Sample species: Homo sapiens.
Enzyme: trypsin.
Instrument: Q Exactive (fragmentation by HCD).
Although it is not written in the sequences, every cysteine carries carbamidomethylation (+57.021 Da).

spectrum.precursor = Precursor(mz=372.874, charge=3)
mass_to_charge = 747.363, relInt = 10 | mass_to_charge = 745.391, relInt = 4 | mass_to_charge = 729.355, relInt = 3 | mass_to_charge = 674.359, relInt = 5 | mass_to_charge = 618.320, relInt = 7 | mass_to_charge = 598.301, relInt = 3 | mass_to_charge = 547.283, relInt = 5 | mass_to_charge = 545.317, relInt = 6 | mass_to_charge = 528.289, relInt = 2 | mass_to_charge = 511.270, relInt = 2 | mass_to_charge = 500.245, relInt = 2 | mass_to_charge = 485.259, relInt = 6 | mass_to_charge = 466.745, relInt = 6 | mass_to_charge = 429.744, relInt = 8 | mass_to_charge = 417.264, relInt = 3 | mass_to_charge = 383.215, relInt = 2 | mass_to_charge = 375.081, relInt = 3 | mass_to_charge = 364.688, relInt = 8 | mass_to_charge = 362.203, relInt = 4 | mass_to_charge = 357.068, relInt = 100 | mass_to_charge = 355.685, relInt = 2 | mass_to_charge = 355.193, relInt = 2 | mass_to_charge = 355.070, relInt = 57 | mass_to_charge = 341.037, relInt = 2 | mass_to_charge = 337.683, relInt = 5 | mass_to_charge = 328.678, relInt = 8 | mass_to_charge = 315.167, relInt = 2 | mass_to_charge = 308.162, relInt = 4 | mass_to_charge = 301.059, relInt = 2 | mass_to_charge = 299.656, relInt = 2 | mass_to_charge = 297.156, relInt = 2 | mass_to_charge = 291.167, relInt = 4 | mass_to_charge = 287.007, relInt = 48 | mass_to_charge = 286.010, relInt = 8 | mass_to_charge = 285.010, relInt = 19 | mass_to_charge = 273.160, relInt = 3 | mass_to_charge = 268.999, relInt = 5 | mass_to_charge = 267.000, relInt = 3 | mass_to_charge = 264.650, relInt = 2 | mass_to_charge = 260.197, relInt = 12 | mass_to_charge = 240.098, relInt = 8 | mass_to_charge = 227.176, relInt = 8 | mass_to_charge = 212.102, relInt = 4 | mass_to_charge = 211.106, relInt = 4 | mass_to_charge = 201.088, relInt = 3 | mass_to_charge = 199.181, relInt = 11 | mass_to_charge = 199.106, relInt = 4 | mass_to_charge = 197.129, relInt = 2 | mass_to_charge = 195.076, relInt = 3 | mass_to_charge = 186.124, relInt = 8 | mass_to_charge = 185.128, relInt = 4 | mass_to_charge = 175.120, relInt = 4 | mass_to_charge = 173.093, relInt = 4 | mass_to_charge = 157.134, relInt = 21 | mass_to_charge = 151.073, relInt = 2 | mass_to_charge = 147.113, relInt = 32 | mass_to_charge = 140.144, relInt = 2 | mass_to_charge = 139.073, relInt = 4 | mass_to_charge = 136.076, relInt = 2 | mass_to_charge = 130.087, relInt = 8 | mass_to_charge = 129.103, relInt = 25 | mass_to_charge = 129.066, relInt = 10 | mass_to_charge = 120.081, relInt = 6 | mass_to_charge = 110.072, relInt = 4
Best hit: AIGKEAGGAAGSK, 99%
Mods: none | Molecular formula: C46H81N15O17 | Theoretical neutral mass: 1115.5935 Da | Matched intensity: 24% | Bond coverage: 7 of 12 | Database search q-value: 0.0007 | Protein match: Dermokine (DMKN, Q6E0U4) | Protein positions: 54-66 | Organism: Homo sapiens
Peak identities:
ion	m/z
y1	147.113
y3	291.167
y4	362.203
y7	547.283
y8	618.320
y9	747.363
y11++	466.745
b2	185.128
y1-H2O	129.103
y1-NH3	130.087
y4-NH3++	173.093
y9-H2O	729.355
a2	157.134